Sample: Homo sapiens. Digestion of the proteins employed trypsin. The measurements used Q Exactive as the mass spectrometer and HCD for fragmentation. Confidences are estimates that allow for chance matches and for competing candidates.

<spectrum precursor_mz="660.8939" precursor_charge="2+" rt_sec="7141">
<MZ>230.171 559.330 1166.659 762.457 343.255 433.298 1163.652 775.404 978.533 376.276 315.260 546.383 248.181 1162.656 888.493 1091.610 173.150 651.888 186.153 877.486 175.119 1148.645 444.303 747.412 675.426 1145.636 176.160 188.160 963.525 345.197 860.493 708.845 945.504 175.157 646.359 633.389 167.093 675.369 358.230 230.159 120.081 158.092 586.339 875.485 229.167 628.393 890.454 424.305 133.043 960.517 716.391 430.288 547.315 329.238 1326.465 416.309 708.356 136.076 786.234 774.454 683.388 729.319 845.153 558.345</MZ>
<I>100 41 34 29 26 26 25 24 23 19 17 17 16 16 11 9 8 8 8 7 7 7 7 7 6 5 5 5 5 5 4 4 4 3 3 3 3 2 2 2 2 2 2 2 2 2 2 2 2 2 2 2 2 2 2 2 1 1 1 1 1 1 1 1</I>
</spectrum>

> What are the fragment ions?
376.276 y1; 433.298 y2; 546.383 y3; 675.426 y4; 762.457 y5; 877.486 y6; 978.533 y7; 343.255 b1; 444.303 b2; 559.330 b3; 646.359 b4; 775.404 b5; 888.493 b6; 945.504 b7; 960.517 y7-H2O; 315.260 a1; 416.309 a2; 747.412 a5; 860.493 a6; 651.888 precursor-H2O++; 230.171 intact tag

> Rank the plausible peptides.
(tmt)-LTDSELGK(tmt) (confidence 0.99)

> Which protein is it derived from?
Vacuolar protein sorting-associated protein 54 (VPS54, Q9P1Q0), residues 587 to 594.

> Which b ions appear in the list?
b1, b2, b3, b4, b5, b6 and b7.